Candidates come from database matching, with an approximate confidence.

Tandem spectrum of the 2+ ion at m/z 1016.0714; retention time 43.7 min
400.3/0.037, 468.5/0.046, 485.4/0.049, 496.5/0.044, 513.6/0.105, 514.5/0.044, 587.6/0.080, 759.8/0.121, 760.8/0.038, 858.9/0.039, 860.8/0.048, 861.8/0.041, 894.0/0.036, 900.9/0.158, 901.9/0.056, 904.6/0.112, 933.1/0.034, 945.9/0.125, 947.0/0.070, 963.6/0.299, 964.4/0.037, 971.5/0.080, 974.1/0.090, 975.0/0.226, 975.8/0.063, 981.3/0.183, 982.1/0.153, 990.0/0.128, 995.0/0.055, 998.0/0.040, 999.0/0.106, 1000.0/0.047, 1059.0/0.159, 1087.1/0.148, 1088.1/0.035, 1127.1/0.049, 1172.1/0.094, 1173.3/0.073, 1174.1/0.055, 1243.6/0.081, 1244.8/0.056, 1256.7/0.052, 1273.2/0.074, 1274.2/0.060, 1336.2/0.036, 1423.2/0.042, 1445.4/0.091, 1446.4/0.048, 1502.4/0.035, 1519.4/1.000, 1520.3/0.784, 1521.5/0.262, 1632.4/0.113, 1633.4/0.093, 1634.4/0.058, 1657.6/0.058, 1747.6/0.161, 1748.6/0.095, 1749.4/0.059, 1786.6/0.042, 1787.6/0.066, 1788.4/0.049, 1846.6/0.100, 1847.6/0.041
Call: [Carbamidomethyl]-KVDIPSYLLSVGDLVEVK
Assignment confidence: 20%
Other possibilities: KVD[Carbamidomethyl]IPSYLLSVGDLVEVK - 10%; K[Carbamidomethyl]VDIPSYLLSVGDLVEVK - 5%; none of these - 65%
Same sequence; the site is what is uncertain.
Ion assignments (first sequence):
ion	m/z
y5	587.6
y7 +GD	759.8
y8 +V	858.9
y10 +LS	1059.0
y11 +L	1172.1
b4	513.6
b7 +PSY	860.8
b9 +LL	1087.1
b11 +SV	1273.2
b4-NH3	496.5
y9 or a8	945.9
b4 13C	514.5
y7 13C	760.8
b9 13C	1088.1
y11 13C	1173.3
b11 13C	1274.2

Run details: Species in the dataset: Mycoplasmoides genitalium G37 and Mycoplasma mycoides subsp. capri str. GM12. Protease: trypsin. Spectra from LTQ Orbitrap Velos Pro. MS2 resolution: low (0.5 m/z tolerance).